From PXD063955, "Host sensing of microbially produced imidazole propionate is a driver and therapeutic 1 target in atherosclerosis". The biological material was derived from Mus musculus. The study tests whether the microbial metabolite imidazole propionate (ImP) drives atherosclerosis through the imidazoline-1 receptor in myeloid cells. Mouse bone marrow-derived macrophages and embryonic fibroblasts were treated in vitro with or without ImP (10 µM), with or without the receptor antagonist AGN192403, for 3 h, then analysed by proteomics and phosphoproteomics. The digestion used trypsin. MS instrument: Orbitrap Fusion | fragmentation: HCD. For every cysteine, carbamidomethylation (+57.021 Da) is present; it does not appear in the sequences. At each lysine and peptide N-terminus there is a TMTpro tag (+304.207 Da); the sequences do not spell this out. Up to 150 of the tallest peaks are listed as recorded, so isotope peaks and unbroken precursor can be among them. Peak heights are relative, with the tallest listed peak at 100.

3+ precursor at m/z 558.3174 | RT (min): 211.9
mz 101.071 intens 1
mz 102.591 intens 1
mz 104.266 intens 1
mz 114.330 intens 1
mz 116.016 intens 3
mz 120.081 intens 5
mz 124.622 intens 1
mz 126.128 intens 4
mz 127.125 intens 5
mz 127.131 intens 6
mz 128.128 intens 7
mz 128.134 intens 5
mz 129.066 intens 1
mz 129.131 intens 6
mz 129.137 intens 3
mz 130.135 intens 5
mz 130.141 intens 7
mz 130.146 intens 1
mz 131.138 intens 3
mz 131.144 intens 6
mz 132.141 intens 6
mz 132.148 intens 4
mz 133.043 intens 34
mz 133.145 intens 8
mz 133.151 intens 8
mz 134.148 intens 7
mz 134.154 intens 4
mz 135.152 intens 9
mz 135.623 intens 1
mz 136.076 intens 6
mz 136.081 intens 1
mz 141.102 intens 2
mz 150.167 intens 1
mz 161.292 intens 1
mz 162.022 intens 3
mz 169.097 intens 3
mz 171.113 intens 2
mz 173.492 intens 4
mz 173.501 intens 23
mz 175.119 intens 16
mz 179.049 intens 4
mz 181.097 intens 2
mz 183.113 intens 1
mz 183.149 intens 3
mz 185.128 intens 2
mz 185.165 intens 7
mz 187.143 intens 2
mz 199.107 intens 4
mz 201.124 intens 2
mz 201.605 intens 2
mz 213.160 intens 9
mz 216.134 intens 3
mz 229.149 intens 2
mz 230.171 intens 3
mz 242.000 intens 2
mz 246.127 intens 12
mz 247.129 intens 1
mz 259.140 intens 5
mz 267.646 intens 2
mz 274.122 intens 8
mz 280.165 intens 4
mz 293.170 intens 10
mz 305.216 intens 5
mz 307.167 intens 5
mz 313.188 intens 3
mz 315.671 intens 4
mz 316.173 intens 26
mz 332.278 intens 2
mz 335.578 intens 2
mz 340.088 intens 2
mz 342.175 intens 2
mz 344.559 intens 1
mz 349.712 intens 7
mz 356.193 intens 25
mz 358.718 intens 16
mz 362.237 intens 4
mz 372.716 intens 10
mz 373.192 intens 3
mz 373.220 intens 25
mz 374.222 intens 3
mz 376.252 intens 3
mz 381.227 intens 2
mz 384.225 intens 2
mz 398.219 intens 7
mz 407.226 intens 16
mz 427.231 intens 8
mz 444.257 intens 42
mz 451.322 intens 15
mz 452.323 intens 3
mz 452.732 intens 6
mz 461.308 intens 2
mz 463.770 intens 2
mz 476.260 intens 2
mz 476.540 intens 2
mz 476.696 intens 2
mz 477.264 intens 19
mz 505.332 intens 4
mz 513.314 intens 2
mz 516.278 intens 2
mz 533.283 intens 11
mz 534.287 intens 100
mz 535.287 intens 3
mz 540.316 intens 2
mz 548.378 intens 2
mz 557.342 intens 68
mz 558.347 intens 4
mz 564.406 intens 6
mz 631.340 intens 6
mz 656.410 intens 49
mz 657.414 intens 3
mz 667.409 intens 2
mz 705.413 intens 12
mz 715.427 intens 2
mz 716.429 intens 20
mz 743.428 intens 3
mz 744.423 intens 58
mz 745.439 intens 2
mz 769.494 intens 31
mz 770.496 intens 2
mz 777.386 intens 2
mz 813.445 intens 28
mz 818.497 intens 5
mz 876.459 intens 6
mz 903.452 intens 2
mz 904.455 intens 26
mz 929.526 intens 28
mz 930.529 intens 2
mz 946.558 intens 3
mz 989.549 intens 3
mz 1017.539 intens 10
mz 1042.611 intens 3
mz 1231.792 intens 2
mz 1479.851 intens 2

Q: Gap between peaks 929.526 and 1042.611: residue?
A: The spacing of 113.085 matches leucine or isoleucine (L/I), whose residue mass is 113.084.

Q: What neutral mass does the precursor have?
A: The value is 1671.930 Da, the product of (m/z − 1.00728) and 3.

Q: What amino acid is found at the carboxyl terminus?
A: Arginine, written R.

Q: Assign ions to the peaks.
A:
mz,ion
126.13,reporter ion
127.13,reporter ion
127.13,reporter ion
128.13,reporter ion
128.13,reporter ion
129.13,reporter ion
129.14,reporter ion
130.14,reporter ion
130.14,reporter ion
130.15,reporter ion
131.14,reporter ion
131.14,reporter ion
132.14,reporter ion
132.15,reporter ion
133.04,imm(C(cam))
133.15,reporter ion
133.15,reporter ion
134.15,reporter ion
134.15,reporter ion
135.15,reporter ion
141.10,AP-CO internal
169.10,AP internal
171.11,PT-CO internal
175.12,y1
181.10,PT-H2O internal
185.13,LA internal
185.17,LV-CO internal
199.11,PT internal
213.16,LV internal
246.13,IC-CO internal
247.13,IC-CO internal 13C
259.14,y2-NH3
274.12,IC internal
305.22,whole tag
356.19,y3-NH3
362.24,b1
373.19,CLV internal
373.22,y3
374.22,y3 13C
427.23,y4-NH3
444.26,y4
477.26,b2
516.28,b3-H2O
534.29,b3
535.29,b3 13C
540.32,y5-NH3
631.34,b4
656.41,y6
657.41,y6 13C
716.43,a5
744.42,b5
769.49,y7
770.50,y7 13C
876.46,a6
904.46,b6
929.53,y8
930.53,y8 13C
989.55,a7
1017.54,b7
1042.61,y9

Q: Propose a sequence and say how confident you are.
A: GDGPICLVLAPTR [99%]

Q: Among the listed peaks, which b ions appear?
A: b1, b2, b3, b4, b5, b6 and b7.

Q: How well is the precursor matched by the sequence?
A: By calculation the m/z is 558.3174, which means an error of +0.1 ppm.

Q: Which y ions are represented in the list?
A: y1, y3, y4, y6, y7, y8 and y9.